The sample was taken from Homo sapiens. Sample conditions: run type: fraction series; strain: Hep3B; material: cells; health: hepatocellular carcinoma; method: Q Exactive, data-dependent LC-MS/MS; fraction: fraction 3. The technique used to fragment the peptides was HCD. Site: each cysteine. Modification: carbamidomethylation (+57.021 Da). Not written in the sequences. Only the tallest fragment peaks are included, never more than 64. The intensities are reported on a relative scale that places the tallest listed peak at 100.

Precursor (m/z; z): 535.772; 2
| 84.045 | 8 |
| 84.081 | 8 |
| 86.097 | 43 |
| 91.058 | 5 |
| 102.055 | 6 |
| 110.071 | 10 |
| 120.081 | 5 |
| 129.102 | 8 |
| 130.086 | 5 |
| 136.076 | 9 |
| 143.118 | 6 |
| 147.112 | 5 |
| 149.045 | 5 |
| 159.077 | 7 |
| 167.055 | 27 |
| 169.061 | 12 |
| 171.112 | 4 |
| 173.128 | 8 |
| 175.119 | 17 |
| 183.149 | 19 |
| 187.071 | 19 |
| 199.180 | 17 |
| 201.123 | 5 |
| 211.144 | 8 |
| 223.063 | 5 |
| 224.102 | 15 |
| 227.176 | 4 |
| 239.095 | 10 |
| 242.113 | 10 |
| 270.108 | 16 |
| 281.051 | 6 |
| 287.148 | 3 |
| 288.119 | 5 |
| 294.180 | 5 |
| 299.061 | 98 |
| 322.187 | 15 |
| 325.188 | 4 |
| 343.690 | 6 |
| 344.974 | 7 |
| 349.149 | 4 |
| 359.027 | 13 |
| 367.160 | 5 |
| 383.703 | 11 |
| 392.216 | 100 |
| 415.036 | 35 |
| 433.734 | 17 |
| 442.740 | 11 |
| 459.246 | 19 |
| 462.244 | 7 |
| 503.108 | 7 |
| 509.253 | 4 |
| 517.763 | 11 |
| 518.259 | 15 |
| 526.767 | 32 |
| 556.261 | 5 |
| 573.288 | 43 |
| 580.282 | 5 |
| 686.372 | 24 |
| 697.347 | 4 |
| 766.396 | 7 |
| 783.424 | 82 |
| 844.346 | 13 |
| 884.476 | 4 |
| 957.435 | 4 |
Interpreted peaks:
175.119	y1 +R
322.187	y2 +F
459.246	y3 +H
573.288	y4 +N
287.148	y4²⁺
686.372	y5 +L
343.690	y5²⁺
783.424	y6 +P
392.216	y6²⁺
884.476	y7 +T
442.740	y7²⁺
187.071	b2 +EG
288.119	b3 +T
556.261	y4-NH3
766.396	y6-NH3
383.703	y6-NH3²⁺
433.734	y7-H2O²⁺
462.244	y8-H2O²⁺
169.061	b2-H2O
270.108	b3-H2O
367.160	b4-H2O
102.055	a1
159.077	a2
526.767	precursor-H2O²⁺
183.149	int(PL-CO)
211.144	int(PL)
325.188	int(PLN)
84.045	immonium E-H2O
86.097	immonium L/I
110.071	immonium H
120.081	immonium F
ID: EGTPLNHFR [confident]
Modifications: none
Formula: C47H71N15O14
Matched intensity: 60%
Bond coverage: 7 of 8
Species: Homo sapiens
Neutral mass: 1069.529 Da